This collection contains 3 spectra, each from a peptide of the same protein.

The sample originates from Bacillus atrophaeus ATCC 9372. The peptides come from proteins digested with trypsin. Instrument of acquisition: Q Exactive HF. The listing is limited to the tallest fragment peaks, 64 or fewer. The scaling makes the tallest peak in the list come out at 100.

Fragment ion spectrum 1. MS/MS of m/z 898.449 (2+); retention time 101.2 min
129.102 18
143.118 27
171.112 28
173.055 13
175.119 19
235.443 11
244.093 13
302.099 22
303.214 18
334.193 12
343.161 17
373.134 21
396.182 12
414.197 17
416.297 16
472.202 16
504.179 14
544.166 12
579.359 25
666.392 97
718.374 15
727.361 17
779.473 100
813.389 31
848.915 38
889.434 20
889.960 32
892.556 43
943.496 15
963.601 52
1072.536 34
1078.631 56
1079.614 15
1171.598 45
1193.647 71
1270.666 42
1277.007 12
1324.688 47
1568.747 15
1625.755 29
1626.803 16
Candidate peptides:
#1 VAGDEMDDAIISYIRK (confidence 0.99)
Fragment assignments: 129.102 y1-H2O, 143.118 a2, 171.112 b2, 173.055 internal GD, 244.093 internal AGD, 302.099 internal GDE, 303.214 y2, 343.161 b4, 373.134 internal AGDE, 416.297 y3, 472.202 b5, 579.359 y4, 666.392 y5, 718.374 y12-H2O²⁺, 727.361 y12²⁺, 779.473 y6, 813.389 y14²⁺, 848.915 y15²⁺, 889.434 parent-H2O²⁺, 892.556 y7, 963.601 y8, 1078.631 y9, 1193.647 y10, 1324.688 y11, 1568.747 y13, 1625.755 y14
Probably co-isolated: QGVEIVVESTGFFTKR [z=2] - 175.119 y1, 414.197 b4, 943.496 y8, 1072.536 y9, 1171.598 y10, 1270.666 y11

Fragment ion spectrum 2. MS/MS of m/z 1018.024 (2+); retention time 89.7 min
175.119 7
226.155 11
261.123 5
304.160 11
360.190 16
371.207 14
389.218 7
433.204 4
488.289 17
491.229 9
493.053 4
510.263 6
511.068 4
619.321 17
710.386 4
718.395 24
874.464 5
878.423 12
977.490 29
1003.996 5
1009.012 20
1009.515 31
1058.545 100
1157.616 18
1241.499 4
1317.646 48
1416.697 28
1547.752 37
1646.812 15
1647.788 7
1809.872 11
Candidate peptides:
#1 KPYVMVC[Carbamidomethyl]VPSGITAVEER (confidence 0.99)
Fragment assignments: 175.119 y1, 226.155 b2, 261.123 internal PY, 304.160 y2, 360.190 internal PYV, 371.207 b3-H2O, 389.218 b3, 433.204 y3, 488.289 b4, 491.229 internal PYVM, 619.321 b5, 718.395 b6, 874.464 y8, 878.423 b7, 977.490 b8, 1009.012 parent-H2O²⁺, 1009.515 parent-NH3²⁺, 1058.545 y10, 1157.616 y11, 1317.646 y12, 1416.697 y13, 1547.752 y14, 1646.812 y15, 1809.872 y16

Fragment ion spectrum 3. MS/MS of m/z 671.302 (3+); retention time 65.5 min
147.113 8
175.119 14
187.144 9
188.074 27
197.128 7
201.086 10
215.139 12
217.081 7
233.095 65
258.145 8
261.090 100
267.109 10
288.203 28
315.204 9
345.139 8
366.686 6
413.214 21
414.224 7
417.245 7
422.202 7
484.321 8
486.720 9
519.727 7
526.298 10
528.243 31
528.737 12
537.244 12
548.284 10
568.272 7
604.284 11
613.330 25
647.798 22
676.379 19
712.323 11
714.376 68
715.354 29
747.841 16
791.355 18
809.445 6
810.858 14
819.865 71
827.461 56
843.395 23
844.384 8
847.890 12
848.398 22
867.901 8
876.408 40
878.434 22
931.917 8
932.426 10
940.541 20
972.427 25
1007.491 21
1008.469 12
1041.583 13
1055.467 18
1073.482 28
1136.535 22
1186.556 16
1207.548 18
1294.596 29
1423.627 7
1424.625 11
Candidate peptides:
#1 MEIGSAESAEESDKMEIR (confidence 0.99)
Fragment assignments: 175.119 y1, 201.086 internal AE, 233.095 a2, 258.145 internal IGS, 261.090 b2, 288.203 y2, 345.139 internal GSAE, 417.245 y3, 548.284 y4, 604.284 y10²⁺, 647.798 y11²⁺, 676.379 y5, 712.323 y12²⁺, 747.841 y13²⁺, 791.355 y14²⁺, 810.858 y15-H2O²⁺, 819.865 y15²⁺, 867.901 y16-NH3²⁺, 876.408 y16²⁺, 878.434 y7, 931.917 y17-H2O²⁺, 932.426 y17-NH3²⁺, 1007.491 y8, 1136.535 y9, 1207.548 y10, 1294.596 y11, 1423.627 y12, 1424.625 y12 isotope
Probably co-isolated: TDLRGGDQETLLTSIHEK [z=3] - 147.113 y1, 217.081 b2, 413.214 y3, 526.298 y4, 613.330 y5, 714.376 y6, 827.461 y7, 843.395 b8, 940.541 y8, 1073.482 b10

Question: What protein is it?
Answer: Cell shape-determining protein MreB (mreB, A0ABN3ZG78).

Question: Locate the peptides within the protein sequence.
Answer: KPYVMVCVPSGITAVEER (100-117), VAGDEMDDAIISYIRK (182-197), MEIGSAESAEESDKMEIR (213-230).

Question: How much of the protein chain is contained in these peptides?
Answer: A total of 52 of 337 residues (15%).